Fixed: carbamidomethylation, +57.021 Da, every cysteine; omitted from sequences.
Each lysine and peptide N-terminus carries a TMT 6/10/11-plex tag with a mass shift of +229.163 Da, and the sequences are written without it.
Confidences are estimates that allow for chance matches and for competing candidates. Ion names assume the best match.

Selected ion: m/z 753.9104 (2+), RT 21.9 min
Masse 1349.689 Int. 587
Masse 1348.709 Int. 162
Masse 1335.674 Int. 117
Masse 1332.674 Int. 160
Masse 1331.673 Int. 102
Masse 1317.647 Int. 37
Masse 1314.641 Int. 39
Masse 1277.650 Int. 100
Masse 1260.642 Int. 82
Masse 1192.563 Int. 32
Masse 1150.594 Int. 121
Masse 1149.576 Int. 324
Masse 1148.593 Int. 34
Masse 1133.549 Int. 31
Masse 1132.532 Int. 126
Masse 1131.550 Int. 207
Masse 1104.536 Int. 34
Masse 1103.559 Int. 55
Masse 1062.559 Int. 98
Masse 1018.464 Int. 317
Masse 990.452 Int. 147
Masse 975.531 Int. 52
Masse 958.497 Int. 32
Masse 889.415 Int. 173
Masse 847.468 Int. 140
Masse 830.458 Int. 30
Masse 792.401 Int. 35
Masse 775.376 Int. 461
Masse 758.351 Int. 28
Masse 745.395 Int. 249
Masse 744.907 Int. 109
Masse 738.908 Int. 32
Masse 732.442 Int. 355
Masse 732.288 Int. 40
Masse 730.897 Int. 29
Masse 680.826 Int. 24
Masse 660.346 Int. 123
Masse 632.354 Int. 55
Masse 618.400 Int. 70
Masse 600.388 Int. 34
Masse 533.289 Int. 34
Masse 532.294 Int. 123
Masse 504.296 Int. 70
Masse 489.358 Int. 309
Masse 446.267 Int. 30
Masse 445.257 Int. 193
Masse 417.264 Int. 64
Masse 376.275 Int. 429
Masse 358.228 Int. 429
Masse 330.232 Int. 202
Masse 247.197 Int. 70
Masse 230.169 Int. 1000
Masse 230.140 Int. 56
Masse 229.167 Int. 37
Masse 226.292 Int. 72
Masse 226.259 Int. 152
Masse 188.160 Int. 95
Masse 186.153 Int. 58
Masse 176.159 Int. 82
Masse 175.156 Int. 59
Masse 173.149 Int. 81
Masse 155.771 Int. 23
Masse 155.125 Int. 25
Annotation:
m/z 376.275: y1 +K
m/z 489.358: y2 +L
m/z 618.400: y3 +E
m/z 732.442: y4 +N
m/z 847.468: y5 +D
m/z 975.531: y6 +Q
m/z 1062.559: y7 +S
m/z 1149.576: y8 +S
m/z 358.228: b1 +Q
m/z 445.257: b2 +S
m/z 532.294: b3 +S
m/z 660.346: b4 +Q
m/z 775.376: b5 +D
m/z 889.415: b6 +N
m/z 1018.464: b7 +E
m/z 1131.550: b8 +L
m/z 600.388: y3-H2O
m/z 958.497: y6-NH3
m/z 758.351: b5-NH3
m/z 330.232: a1
m/z 417.264: a2
m/z 504.296: a3
m/z 632.354: a4
m/z 744.907: precursor-H2O 2+
m/z 745.395: precursor-NH3 2+
m/z 230.169: cleaved tag
First choice: QSSQDNELK - 99%
PTMs: only the fixed ones | Precursor error: -1.9 ppm | Share of listed intensity explained: 65%

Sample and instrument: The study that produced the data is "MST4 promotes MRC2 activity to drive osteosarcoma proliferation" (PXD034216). Sample origin: Homo sapiens. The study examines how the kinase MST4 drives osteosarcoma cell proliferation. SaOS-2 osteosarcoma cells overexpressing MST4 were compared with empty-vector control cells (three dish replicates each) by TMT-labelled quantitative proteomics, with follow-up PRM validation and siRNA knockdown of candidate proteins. Sample details: strain: SaOS-2; material: osteosarcoma cells; tmt mix: MST4 overexpression and empty vector control, three replicates each. Proteins were cut into peptides with trypsin. How were the spectra acquired? On Orbitrap Fusion, using HCD.